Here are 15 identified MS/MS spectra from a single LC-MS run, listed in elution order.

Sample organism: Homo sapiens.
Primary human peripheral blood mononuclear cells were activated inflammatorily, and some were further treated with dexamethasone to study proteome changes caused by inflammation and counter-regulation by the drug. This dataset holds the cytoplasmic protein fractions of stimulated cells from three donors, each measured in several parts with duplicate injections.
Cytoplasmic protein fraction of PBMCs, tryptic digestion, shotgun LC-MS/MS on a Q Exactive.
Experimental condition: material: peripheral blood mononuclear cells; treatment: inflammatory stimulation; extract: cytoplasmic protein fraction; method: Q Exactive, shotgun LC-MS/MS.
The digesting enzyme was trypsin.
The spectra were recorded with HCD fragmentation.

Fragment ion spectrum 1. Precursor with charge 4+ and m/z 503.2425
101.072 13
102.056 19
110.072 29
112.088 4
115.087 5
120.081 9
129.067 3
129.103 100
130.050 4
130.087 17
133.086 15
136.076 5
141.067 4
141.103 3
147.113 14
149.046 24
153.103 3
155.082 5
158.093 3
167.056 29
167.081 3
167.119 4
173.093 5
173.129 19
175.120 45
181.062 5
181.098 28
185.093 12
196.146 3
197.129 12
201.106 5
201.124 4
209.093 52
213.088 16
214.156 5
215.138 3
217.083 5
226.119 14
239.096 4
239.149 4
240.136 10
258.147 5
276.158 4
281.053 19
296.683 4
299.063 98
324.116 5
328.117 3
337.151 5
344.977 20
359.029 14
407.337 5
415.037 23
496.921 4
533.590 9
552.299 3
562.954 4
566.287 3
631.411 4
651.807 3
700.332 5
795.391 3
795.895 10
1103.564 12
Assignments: 147.113 -> y1 +K, 276.158 -> y2 +E, 631.411 -> y5 +KVK, 1103.564 -> y9, 552.299 -> y9 2+, 795.391 -> y13 2+, 562.954 -> y14 3+ +P, 209.093 -> b2 +(pyro)-QP, 324.116 -> b3 +D, 129.103 -> y1-H2O, 130.087 -> y1-NH3, 258.147 -> y2-H2O, 181.098 -> a2, 101.072 -> Imm-Q, 102.056 -> Imm-E
Putative peptide: (pyro)-QPDPDENKPMEDKVKEK (90%)
Formula: C85H136N22O32S; Mass error: -0.1 ppm; Organism: Homo sapiens

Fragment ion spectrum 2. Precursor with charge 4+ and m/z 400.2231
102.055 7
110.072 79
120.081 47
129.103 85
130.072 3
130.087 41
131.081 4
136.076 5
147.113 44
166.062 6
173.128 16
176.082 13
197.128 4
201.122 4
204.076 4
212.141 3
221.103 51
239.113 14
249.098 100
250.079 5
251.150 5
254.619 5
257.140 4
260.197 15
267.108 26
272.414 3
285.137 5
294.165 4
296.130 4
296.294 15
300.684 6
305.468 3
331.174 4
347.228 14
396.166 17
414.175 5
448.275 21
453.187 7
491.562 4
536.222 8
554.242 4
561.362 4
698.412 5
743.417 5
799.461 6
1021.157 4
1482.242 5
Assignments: 147.113 -> y1 +K, 260.197 -> y2 +L, 347.228 -> y3 +S, 448.275 -> y4 +T, 561.362 -> y5 +L, 698.412 -> y6 +H, 799.461 -> y7 +T, 267.108 -> b2 +EH, 414.175 -> b3 +F, 129.103 -> y1-H2O, 130.087 -> y1-NH3, 249.098 -> b2-H2O, 396.166 -> b3-H2O, 453.187 -> b4-H2O, 102.055 -> a1, 239.113 -> a2, 173.128 -> internal TV-CO, 201.122 -> internal TV, 251.150 -> internal HL, 110.072 -> Imm-H, 120.081 -> Imm-F
Putative peptide: EHFGTVKTHLTSLK (99%)
Formula: C72H116N20O21; Mass error: +0.6 ppm; Organism: Homo sapiens

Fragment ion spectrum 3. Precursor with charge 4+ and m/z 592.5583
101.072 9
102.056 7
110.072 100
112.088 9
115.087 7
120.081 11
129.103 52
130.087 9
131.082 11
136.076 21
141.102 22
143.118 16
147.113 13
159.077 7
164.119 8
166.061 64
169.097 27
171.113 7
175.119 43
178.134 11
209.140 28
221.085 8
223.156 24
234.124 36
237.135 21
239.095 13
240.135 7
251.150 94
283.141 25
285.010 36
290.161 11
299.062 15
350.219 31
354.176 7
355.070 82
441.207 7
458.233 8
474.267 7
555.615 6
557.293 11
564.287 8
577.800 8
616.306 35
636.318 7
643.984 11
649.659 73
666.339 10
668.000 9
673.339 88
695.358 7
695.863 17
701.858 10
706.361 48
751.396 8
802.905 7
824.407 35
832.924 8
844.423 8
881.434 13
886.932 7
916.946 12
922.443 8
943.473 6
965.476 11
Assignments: 175.119 -> y1 +R, 458.233 -> y4 +PGE, 616.306 -> y6 +GT, 844.423 -> y8 +LD, 577.800 -> y11 2+ +PGR, 832.924 -> y15 2+, 555.615 -> y15 3+, 649.659 -> y18 3+ +PAN, 673.339 -> y19 3+ +A, 706.361 -> y20 3+ +V, 564.287 -> y21 4+ +H, 251.150 -> b2 +IH, 350.219 -> b3 +V, 441.207 -> y4-NH3, 695.863 -> y13-NH3 2+, 824.407 -> y15-NH3 2+, 881.434 -> y16-NH3 2+, 916.946 -> y17-NH3 2+, 965.476 -> y18-NH3 2+, 223.156 -> a2, 131.082 -> internal GT-CO, 141.102 -> internal AP-CO, 143.118 -> internal VA-CO, 159.077 -> internal GT, 169.097 -> internal AP, 171.113 -> internal VA, 209.140 -> internal HV-CO, 237.135 -> internal HV, 240.135 -> internal APA, 283.141 -> internal PAN, 354.176 -> internal APAN, 102.056 -> Imm-E, 110.072 -> Imm-H, 112.088 -> Imm-R-NH3
Putative peptide: IHVAPANPC(cam)PRPGRLDGTPGER (90%)
Formula: C100H163N35O30S; Mass error: +0.6 ppm; Organism: Homo sapiens

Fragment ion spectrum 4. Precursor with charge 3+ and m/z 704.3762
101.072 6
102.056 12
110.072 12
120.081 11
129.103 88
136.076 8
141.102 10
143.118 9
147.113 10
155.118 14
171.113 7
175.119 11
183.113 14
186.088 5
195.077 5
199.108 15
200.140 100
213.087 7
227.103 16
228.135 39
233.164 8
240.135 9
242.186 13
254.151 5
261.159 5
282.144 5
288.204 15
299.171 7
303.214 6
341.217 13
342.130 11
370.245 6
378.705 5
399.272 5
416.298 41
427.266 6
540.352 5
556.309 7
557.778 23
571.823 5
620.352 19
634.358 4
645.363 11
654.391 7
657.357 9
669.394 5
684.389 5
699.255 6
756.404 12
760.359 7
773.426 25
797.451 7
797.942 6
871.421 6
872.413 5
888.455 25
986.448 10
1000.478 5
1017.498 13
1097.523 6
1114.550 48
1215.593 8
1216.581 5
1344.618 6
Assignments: 147.113 -> y1 +K, 303.214 -> y2 +R, 416.298 -> y3 +L, 645.363 -> y5 +ND, 773.426 -> y6 +Q, 888.455 -> y7 +D, 1017.498 -> y8 +E, 1114.550 -> y9 +P, 557.778 -> y9 2+, 1215.593 -> y10 +T, 228.135 -> b2 +NI, 341.217 -> b3 +L, 654.391 -> b6 +KQG, 129.103 -> y1-H2O, 399.272 -> y3-NH3, 756.404 -> y6-NH3, 378.705 -> y6-NH3 2+, 871.421 -> y7-NH3, 1000.478 -> y8-NH3, 1097.523 -> y9-NH3, 200.140 -> a2, 143.118 -> internal GI-CO, 171.113 -> internal GI, 186.088 -> internal QG, 199.108 -> internal TP, 227.103 -> internal PE, 242.186 -> internal LK, 299.171 -> internal QGI, 342.130 -> internal PED, 370.245 -> internal LKQ, 427.266 -> internal LKQG, 699.255 -> internal PEDQND, 101.072 -> Imm-Q, 102.056 -> Imm-E
Putative peptide: NILKQGIETPEDQNDLRK (99%)
Formula: C89H151N27O32; Mass error: +2.3 ppm; Organism: Homo sapiens

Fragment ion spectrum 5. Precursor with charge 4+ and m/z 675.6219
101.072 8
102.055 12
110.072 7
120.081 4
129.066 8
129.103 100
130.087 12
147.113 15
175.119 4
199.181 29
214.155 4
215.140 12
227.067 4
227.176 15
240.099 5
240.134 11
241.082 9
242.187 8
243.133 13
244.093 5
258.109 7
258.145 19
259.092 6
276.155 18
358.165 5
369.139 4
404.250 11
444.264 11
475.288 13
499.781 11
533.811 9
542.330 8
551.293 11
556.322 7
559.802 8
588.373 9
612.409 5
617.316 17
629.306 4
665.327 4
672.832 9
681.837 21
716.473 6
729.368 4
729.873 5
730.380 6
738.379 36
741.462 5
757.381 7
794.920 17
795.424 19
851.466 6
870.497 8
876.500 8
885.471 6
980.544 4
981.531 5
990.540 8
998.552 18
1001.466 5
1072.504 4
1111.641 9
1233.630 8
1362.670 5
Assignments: 147.113 -> y1 +K, 276.155 -> y2 +E, 404.250 -> y3 +K, 475.288 -> y4 +A, 588.373 -> y5 +L, 716.473 -> y6 +K, 876.500 -> y7 +C(cam), 990.540 -> y8 +N, 559.802 -> y9 2+ +Q, 1233.630 -> y10 +D, 617.316 -> y10 2+, 1362.670 -> y11 +E, 681.837 -> y11 2+, 738.379 -> y12 2+ +L, 794.920 -> y13 2+ +I, 851.466 -> y14 2+ +I, 242.187 -> b2 +LK, 612.409 -> b5 +KLE, 870.497 -> b7 +EE, 998.552 -> b8 +Q, 499.781 -> b8 2+, 1111.641 -> b9 +I, 556.322 -> b9 2+, 129.103 -> y1-H2O, 130.087 -> y1-NH3, 258.145 -> y2-H2O, 551.293 -> y9-NH3 2+, 672.832 -> y11-H2O 2+, 729.368 -> y12-H2O 2+, 729.873 -> y12-NH3 2+, 980.544 -> b8-H2O, 981.531 -> b8-NH3, 199.181 -> internal II-CO, 215.140 -> internal LE-CO, 227.176 -> internal II, 240.099 -> internal EQ-H2O, 241.082 -> internal EE-H2O, 243.133 -> internal LE, 244.093 -> internal DQ, 258.109 -> internal EQ, 259.092 -> internal EE, 101.072 -> Imm-Q, 102.055 -> Imm-E, 730.380 -> y12-NH3 2+ isotope, 795.424 -> y13 2+ isotope
Putative peptide: LKKLEEEQIILEDQNC(cam)KLAKEK (99%)
Formula: C117H203N31O39S; Mass error: +0.4 ppm; Organism: Homo sapiens

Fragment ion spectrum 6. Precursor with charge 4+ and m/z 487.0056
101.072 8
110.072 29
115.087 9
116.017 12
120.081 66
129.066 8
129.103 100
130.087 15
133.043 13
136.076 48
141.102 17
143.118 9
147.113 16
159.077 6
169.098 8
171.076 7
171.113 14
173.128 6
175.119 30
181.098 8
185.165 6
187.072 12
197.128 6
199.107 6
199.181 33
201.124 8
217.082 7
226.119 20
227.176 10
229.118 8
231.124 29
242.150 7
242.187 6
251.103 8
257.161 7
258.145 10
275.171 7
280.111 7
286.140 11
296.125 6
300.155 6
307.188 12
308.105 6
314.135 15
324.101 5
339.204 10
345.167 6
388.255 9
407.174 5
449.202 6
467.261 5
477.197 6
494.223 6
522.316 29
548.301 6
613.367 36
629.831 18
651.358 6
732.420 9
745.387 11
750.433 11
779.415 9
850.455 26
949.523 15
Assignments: 147.113 -> y1 +K, 275.171 -> y2 +Q, 388.255 -> y3 +I, 613.367 -> y5 +PQ, 307.188 -> y5 2+, 750.433 -> y6 +H, 169.098 -> b2 +AP, 129.103 -> y1-H2O, 130.087 -> y1-NH3, 257.161 -> y2-H2O, 258.145 -> y2-NH3, 141.102 -> a2, 242.150 -> a3, 296.125 -> internal PTD-H2O, 314.135 -> internal PTD, 339.204 -> internal PQI, 407.174 -> internal C(cam)FV, 467.261 -> internal PQIQ, 477.197 -> internal PTDY, 101.072 -> Imm-Q, 110.072 -> Imm-H, 120.081 -> Imm-F, 133.043 -> Imm-C(cam), 136.076 -> Imm-Y
Putative peptide: APTDYC(cam)FVLKHPQIQK (90%)
Formula: C89H137N23O24S; Mass error: +0.3 ppm; Organism: Homo sapiens

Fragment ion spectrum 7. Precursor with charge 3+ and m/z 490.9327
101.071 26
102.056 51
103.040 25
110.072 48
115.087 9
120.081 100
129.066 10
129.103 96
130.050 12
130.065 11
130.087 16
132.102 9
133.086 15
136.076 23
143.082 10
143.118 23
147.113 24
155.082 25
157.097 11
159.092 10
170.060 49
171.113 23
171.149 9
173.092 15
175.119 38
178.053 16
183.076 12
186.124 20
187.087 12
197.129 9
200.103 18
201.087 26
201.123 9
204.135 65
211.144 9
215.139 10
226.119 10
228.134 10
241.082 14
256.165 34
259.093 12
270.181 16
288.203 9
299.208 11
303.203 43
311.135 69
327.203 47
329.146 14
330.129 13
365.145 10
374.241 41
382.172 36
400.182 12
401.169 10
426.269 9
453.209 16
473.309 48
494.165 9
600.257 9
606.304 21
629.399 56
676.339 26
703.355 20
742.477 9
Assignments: 147.113 -> y1 +K, 204.135 -> y2 +G, 303.203 -> y3 +V, 374.241 -> y4 +A, 473.309 -> y5 +V, 629.399 -> y7 +GV, 742.477 -> y8 +L, 201.087 -> b2 +EA, 329.146 -> b3 +Q, 400.182 -> b4 +A, 600.257 -> b6 +AE, 129.103 -> y1-H2O, 130.087 -> y1-NH3, 186.124 -> y2-H2O, 183.076 -> b2-H2O, 311.135 -> b3-H2O, 382.172 -> b4-H2O, 453.209 -> b5-H2O, 102.056 -> a1, 173.092 -> a2, 228.134 -> internal AVG, 256.165 -> internal GVV, 270.181 -> internal LGV, 327.203 -> internal GVVA, 330.129 -> internal AEE, 401.169 -> internal AAEE, 101.071 -> Imm-Q
Putative peptide: EAQAAEELGVVAVGK (99%)
Formula: C63H107N17O23; Mass error: +2.5 ppm; Organism: Homo sapiens

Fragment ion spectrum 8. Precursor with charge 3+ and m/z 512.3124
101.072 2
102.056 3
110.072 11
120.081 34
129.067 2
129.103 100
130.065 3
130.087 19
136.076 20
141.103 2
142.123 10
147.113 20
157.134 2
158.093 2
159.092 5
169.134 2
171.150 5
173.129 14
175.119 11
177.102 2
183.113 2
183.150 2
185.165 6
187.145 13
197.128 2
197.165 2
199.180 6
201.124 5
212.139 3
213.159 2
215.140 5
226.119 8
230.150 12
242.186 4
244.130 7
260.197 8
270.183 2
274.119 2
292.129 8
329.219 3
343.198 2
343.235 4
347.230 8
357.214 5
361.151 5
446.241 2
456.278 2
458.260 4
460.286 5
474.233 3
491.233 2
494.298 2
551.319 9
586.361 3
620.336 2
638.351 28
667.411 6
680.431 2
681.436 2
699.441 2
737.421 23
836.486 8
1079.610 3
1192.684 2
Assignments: 147.113 -> y1 +K, 260.197 -> y2 +L, 347.230 -> y3 +S, 494.298 -> y4 +F, 551.319 -> y5 +G, 638.351 -> y6 +S, 737.421 -> y7 +V, 836.486 -> y8 +V, 1079.610 -> y10 +DK, 1192.684 -> y11 +L, 215.140 -> b2 +IT, 343.235 -> b3 +K, 699.441 -> b6 +LDK, 129.103 -> y1-H2O, 130.087 -> y1-NH3, 242.186 -> y2-H2O, 329.219 -> y3-H2O, 620.336 -> y6-H2O, 197.128 -> b2-H2O, 681.436 -> b6-H2O, 187.145 -> a2, 226.119 -> internal VSG-H2O, 244.130 -> internal VSG, 274.119 -> internal SGF-H2O, 292.129 -> internal SGF, 343.198 -> internal DKV, 357.214 -> internal KLD, 458.260 -> internal TKLD, 120.081 -> Imm-F
Putative peptide: ITKLDKVVSGFSLK (99%)
Formula: C71H123N17O20; Mass error: +1.5 ppm; Organism: Homo sapiens

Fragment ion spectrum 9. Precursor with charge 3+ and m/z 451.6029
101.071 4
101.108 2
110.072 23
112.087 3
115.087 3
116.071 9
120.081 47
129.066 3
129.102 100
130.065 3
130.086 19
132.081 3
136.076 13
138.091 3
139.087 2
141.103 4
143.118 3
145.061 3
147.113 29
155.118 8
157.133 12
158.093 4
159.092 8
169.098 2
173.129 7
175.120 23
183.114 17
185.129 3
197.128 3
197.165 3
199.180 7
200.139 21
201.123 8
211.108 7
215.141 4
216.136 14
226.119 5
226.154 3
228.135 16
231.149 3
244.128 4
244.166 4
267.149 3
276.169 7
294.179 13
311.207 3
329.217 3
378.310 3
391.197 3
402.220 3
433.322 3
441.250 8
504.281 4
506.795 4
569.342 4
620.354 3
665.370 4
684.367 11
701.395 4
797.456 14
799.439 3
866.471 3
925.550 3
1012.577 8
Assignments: 147.113 -> y1 +K, 294.179 -> y2 +F, 441.250 -> y3 +F, 569.342 -> y4 +K, 684.367 -> y5 +D, 797.456 -> y6 +I, 925.550 -> y7 +K, 1012.577 -> y8 +S, 506.795 -> y8 2+, 620.354 -> y10 2+ +NL, 228.135 -> b2 +IN, 129.102 -> y1-H2O, 130.086 -> y1-NH3, 276.169 -> y2-H2O, 211.108 -> b2-NH3, 200.139 -> a2, 311.207 -> internal LSK-H2O, 329.217 -> internal LSK, 391.197 -> internal DKF, 504.281 -> internal IDKF, 101.108 -> Imm-K, 120.081 -> Imm-F
Putative peptide: INLSKIDKFFK (99%)
Formula: C65H105N15O16; Mass error: +0.4 ppm; Organism: Homo sapiens

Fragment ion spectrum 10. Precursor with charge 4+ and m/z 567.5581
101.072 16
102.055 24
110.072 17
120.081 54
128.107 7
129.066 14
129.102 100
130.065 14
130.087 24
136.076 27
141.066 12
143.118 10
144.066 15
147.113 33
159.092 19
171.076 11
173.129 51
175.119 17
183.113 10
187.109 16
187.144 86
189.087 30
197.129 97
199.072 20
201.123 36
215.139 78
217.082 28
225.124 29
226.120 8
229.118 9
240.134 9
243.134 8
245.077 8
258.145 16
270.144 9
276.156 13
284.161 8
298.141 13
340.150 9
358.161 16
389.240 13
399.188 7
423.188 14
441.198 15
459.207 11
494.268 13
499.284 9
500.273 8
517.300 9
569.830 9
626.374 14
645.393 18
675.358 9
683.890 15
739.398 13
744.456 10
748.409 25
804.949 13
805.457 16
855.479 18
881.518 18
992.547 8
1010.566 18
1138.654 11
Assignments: 147.113 -> y1 +K, 276.156 -> y2 +E, 389.240 -> y3 +L, 517.300 -> y4 +Q, 645.393 -> y5 +K, 744.456 -> y6 +V, 881.518 -> y7 +H, 1010.566 -> y8 +E, 1138.654 -> y9 +K, 569.830 -> y9 2+, 626.374 -> y10 2+ +I, 683.890 -> y11 2+ +D, 748.409 -> y12 2+ +E, 499.284 -> y12 3+, 804.949 -> y13 2+ +L, 855.479 -> y14 2+ +T, 243.134 -> b2 +EL, 358.161 -> b3 +D, 459.207 -> b4 +T, 129.102 -> y1-H2O, 130.087 -> y1-NH3, 258.145 -> y2-H2O, 500.273 -> y4-NH3, 992.547 -> y8-H2O, 739.398 -> y12-H2O 2+, 225.124 -> b2-H2O, 340.150 -> b3-H2O, 441.198 -> b4-H2O, 102.055 -> a1, 215.139 -> a2, 101.072 -> Imm-Q, 110.072 -> Imm-H, 805.457 -> y13 2+ isotope
Putative peptide: ELDTVTLEDIKEHVKQLEK (99%)
Formula: C99H167N25O35; Mass error: -1.0 ppm; Organism: Homo sapiens

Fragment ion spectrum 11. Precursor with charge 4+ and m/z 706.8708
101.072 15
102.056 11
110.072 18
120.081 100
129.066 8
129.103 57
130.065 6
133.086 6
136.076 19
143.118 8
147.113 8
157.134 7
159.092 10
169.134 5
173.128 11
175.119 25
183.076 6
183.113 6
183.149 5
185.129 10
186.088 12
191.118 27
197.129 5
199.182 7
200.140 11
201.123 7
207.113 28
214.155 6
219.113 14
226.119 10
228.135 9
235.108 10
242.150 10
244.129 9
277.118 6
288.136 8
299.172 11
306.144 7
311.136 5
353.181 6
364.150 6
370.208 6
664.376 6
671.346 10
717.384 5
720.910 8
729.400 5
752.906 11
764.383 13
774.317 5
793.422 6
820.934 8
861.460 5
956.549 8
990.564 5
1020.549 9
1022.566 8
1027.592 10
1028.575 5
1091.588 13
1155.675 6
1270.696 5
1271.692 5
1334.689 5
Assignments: 175.119 -> y1 +R, 664.376 -> y5, 793.422 -> y6 +E, 1020.549 -> y8 +NL, 1091.588 -> y9 +A, 1334.689 -> y11 +DK, 717.384 -> y12 2+ +V, 752.906 -> y13 2+ +A, 1022.566 -> y19 2+, 219.113 -> b2 +FA, 306.144 -> b3 +S, 956.549 -> y8-CH4SO, 1027.592 -> y9-CH4SO, 1155.675 -> y10-CH4SO, 720.910 -> y13-CH4SO 2+, 990.564 -> y19-CH4SO 2+, 288.136 -> b3-H2O, 191.118 -> a2, 242.150 -> internal GAL, 299.172 -> internal LAN, 364.150 -> internal SFE, 370.208 -> internal QGAL, 101.072 -> Imm-Q, 102.056 -> Imm-E, 120.081 -> Imm-F
Putative peptide: FASFEAQGALANIAVDKANLEIM(ox)TKR (90%)
Formula: C124H202N34O39S; Mass error: -1.7 ppm; Organism: Homo sapiens

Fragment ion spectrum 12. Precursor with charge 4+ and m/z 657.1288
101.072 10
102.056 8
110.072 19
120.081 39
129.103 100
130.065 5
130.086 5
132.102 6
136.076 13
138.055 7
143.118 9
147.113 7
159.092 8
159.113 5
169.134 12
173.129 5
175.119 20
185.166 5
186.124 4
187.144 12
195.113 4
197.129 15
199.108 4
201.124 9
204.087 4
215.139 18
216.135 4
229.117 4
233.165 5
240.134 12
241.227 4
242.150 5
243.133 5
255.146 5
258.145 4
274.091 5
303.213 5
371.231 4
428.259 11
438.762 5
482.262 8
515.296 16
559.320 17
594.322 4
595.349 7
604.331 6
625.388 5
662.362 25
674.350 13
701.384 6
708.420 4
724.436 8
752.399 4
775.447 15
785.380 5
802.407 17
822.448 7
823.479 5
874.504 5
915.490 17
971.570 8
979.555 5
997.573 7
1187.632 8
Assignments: 175.119 -> y1 +R, 559.320 -> y5, 674.350 -> y6 +D, 802.407 -> y7 +Q, 915.490 -> y8 +L, 1187.632 -> y11 +GSK, 594.322 -> y11 2+, 701.384 -> y13 2+ +TI, 822.448 -> y15 2+ +EL, 243.133 -> b2 +EL, 371.231 -> b3 +K, 785.380 -> y7-NH3, 482.262 -> b4-H2O, 595.349 -> b5-H2O, 708.420 -> b6-H2O, 102.056 -> a1, 215.139 -> a2, 240.134 -> internal IGS-H2O, 258.145 -> internal IGS, 101.072 -> Imm-Q
Putative peptide: ELKELIQKELTIGSKLQDAEIAR (90%)
Formula: C115H201N31O38; Mass error: +4.3 ppm; Organism: Homo sapiens

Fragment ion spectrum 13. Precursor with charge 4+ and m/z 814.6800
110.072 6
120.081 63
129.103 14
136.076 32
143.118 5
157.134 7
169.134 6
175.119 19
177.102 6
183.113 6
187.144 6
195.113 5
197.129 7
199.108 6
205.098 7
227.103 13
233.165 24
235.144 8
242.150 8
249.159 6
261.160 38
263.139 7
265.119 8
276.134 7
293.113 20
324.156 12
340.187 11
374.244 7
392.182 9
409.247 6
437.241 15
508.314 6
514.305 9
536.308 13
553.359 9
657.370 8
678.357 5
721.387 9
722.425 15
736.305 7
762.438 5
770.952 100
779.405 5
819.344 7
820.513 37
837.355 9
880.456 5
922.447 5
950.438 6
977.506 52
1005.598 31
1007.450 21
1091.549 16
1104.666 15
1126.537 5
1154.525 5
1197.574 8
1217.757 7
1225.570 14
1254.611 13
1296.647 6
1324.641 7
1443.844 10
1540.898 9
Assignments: 175.119 -> y1 +R, 553.359 -> y4 +HLK, 820.513 -> y7 +PAV, 1005.598 -> y9 +GQ, 1104.666 -> y10 +V, 1217.757 -> y11 +L, 1443.844 -> y13 +PE, 722.425 -> y13 2+, 1540.898 -> y14 +P, 770.952 -> y14 2+, 514.305 -> y14 3+, 205.098 -> b2 +FG, 736.305 -> b6, 837.355 -> b7 +T, 950.438 -> b8 +I, 1154.525 -> b10 +GF, 1225.570 -> b11 +A, 1324.641 -> b12 +V, 762.438 -> y14-NH3 2+, 819.344 -> b7-H2O, 177.102 -> a2, 922.447 -> a8, 1126.537 -> a10, 1197.574 -> a11, 1296.647 -> a12, 169.134 -> internal VP-CO, 195.113 -> internal PP, 197.129 -> internal VP, 199.108 -> internal PE-CO, 227.103 -> internal PE, 235.144 -> internal VY-CO, 263.139 -> internal VY, 265.119 -> internal YE-CO, 276.134 -> internal GFA, 293.113 -> internal YE, 324.156 -> internal PPE, 340.187 -> internal PEL, 392.182 -> internal VYE, 437.241 -> internal PPEL, 536.308 -> internal PPELV, 110.072 -> Imm-H, 120.081 -> Imm-F, 136.076 -> Imm-Y
Putative peptide: FGRDMETIGFAVYEVPPELVGQPAVHLKR (99%)
Formula: C149H231N39O41S; Mass error: -0.0 ppm; Organism: Homo sapiens

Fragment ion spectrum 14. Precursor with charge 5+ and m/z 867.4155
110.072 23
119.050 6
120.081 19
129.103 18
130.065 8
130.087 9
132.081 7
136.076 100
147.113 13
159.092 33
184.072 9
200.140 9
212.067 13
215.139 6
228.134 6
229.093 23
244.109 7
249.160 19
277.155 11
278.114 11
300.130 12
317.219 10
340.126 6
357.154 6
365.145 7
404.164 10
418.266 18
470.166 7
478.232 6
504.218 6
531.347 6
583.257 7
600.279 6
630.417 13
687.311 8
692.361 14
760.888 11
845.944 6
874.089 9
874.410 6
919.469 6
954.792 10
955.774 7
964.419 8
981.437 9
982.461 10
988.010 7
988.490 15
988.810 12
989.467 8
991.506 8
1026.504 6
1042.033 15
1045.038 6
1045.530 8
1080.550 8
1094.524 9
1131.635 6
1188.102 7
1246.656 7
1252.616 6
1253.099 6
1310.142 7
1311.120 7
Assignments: 147.113 -> y1 +K, 317.219 -> y3 +GL, 418.266 -> y4 +T, 531.347 -> y5 +I, 630.417 -> y6 +V, 1131.635 -> y10, 1246.656 -> y11 +D, 692.361 -> y12 2+ +H, 760.888 -> y13 2+ +H, 845.944 -> y15 2+ +AV, 919.469 -> y16 2+ +F, 988.010 -> y17 2+ +H, 1045.038 -> y18 2+ +N, 1080.550 -> y19 2+ +A, 1188.102 -> y21 2+ +SQ, 1252.616 -> y22 2+ +E, 1310.142 -> y23 2+ +D, 954.792 -> y25 3+ +GW, 229.093 -> b2 +NN, 300.130 -> b3 +A, 357.154 -> b4 +G, 504.218 -> b5 +F, 981.437 -> b9, 1094.524 -> b10 +I, 129.103 -> y1-H2O, 130.087 -> y1-NH3, 212.067 -> b2-NH3, 340.126 -> b4-NH3, 600.279 -> b6-NH3, 687.311 -> b7-NH3, 964.419 -> b9-NH3, 200.140 -> internal NI-CO, 215.139 -> internal LT, 228.134 -> internal NI, 244.109 -> internal GW, 249.160 -> internal IY-CO, 277.155 -> internal IY, 278.114 -> internal YN, 365.145 -> internal SYN, 478.232 -> internal LSYN, 110.072 -> Imm-H, 120.081 -> Imm-F, 136.076 -> Imm-Y, 159.092 -> Imm-W
Putative peptide: NNAGFLSYNIYLTGWDESQANHFAVHHDEEKDVITGLK (99%)
Formula: C194H282N52O62; Mass error: -2.3 ppm; Organism: Homo sapiens

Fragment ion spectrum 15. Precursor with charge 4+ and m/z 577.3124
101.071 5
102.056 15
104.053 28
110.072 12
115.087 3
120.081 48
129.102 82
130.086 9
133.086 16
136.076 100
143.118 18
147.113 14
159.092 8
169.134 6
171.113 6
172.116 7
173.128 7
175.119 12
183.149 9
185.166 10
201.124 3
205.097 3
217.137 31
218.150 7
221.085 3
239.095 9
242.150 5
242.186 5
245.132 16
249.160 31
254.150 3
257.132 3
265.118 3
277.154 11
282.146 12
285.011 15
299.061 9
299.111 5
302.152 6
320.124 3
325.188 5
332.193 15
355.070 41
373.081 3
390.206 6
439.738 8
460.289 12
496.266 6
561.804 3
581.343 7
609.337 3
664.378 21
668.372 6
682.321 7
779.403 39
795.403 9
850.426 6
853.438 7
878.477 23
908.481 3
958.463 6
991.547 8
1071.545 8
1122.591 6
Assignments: 147.113 -> y1 +K, 332.193 -> y3 +GQ, 460.289 -> y4 +K, 664.378 -> y6 +GF, 779.403 -> y7 +D, 390.206 -> y7 2+, 878.477 -> y8 +V, 439.738 -> y8 2+, 991.547 -> y9 +L, 1122.591 -> y10 +M, 561.804 -> y10 2+, 277.154 -> b2 +IY, 1071.545 -> b9, 850.426 -> b15 2+, 129.102 -> y1-H2O, 130.086 -> y1-NH3, 609.337 -> y11-H2O 2+, 249.160 -> a2, 143.118 -> internal GI-CO, 171.113 -> internal GI, 205.097 -> internal GF, 217.137 -> internal IM-CO, 242.186 -> internal LK, 245.132 -> internal IM, 302.152 -> internal GIM, 320.124 -> internal DGF, 101.071 -> Imm-Q, 102.056 -> Imm-E, 104.053 -> Imm-M, 120.081 -> Imm-F, 136.076 -> Imm-Y
Putative peptide: IYLKGFYEGIMLVDGFKGQK (99%)
Formula: C110H168N24O28S; Mass error: +1.1 ppm; Organism: Homo sapiens